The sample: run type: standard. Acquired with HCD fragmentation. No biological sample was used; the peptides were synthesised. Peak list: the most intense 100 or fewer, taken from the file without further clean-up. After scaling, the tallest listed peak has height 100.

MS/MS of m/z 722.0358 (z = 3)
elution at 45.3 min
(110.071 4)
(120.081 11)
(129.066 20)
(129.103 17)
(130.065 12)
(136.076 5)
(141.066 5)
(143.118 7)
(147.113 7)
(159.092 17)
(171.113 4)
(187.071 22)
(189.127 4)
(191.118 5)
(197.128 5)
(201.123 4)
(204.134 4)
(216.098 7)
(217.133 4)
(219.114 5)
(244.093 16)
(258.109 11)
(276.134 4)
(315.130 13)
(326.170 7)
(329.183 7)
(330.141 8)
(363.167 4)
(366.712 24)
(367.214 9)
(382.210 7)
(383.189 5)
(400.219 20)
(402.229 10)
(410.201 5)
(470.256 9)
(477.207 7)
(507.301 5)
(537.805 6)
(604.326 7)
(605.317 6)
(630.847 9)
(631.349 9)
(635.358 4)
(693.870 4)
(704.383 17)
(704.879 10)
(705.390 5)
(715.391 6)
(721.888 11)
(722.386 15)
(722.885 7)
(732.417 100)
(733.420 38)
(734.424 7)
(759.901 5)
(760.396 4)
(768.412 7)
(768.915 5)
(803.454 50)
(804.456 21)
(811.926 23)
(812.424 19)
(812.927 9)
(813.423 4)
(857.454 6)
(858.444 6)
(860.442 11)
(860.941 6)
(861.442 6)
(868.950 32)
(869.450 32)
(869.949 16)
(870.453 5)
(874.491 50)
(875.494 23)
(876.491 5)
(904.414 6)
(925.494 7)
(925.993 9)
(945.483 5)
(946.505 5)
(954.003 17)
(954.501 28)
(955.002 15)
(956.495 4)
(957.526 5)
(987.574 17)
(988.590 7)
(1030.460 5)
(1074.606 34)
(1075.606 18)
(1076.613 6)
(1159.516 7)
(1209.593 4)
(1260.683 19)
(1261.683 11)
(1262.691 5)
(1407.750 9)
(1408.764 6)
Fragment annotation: 120.081 -> immonium F, 129.066 -> b2, 129.103 -> y1-H2O, 143.118 -> internal GL-CO, 147.113 -> y1, 159.092 -> immonium W, 171.113 -> internal GL, 187.071 -> internal GE, 201.123 -> internal SL, 204.134 -> y2, 216.098 -> internal SQ, 244.093 -> internal GEG, 258.109 -> b3, 276.134 -> internal QF, 315.130 -> b4, 330.141 -> internal NSQ, 363.167 -> internal SQF, 366.712 -> y6 2+, 367.214 -> y6 2+ 13C, 402.229 -> y7 2+, 410.201 -> b5-H2O, 477.207 -> internal NSQF, 507.301 -> y4, 537.805 -> y10 2+, 630.847 -> y11 2+, 631.349 -> y11 2+ 13C, 635.358 -> y5, 704.383 -> y12 2+, 704.879 -> y12 2+ 13C, 715.391 -> y6-NH3, 732.417 -> y6, 733.420 -> y6 13C, 734.424 -> y6 13C2, 759.901 -> y13-NH3 2+, 760.396 -> y13-NH3 2+ 13C, 768.412 -> y13 2+, 768.915 -> y13 2+ 13C, 803.454 -> y7, 804.456 -> y7 13C, 811.926 -> y14 2+, 812.424 -> y14 2+ 13C, 812.927 -> y14 2+ 13C2, 813.423 -> y14 2+ 13C3, 860.442 -> y15-NH3 2+, 860.941 -> y15-NH3 2+ 13C, 861.442 -> y15-NH3 2+ 13C2, 868.950 -> y15 2+, 869.450 -> y15 2+ 13C, 869.949 -> y15 2+ 13C2, 870.453 -> y15 2+ 13C3, 874.491 -> y8, 875.494 -> y8 13C, 876.491 -> y8 13C2, 904.414 -> b9, 925.494 -> y16 2+, 925.993 -> y16 2+ 13C, 945.483 -> y17-NH3 2+, 954.003 -> y17 2+, 954.501 -> y17 2+ 13C, 955.002 -> y17 2+ 13C2, 987.574 -> y9, 1074.606 -> y10, 1075.606 -> y10 13C, 1076.613 -> y10 13C2, 1159.516 -> b11-H2O, 1260.683 -> y11, 1261.683 -> y11 13C, 1262.691 -> y11 13C2, 1407.750 -> y12, 1408.764 -> y12 13C
Suggested sequence: AGEGLNSQFWSLAAPQRFGK
Confidence: 0.99
Modified residues: none; Monoisotopic mass: 2163.0861 Da; Mass error: -0.3 ppm; Observed mass: 2163.086 Da; Order not shown by the fragments: A1-G2, R17-F18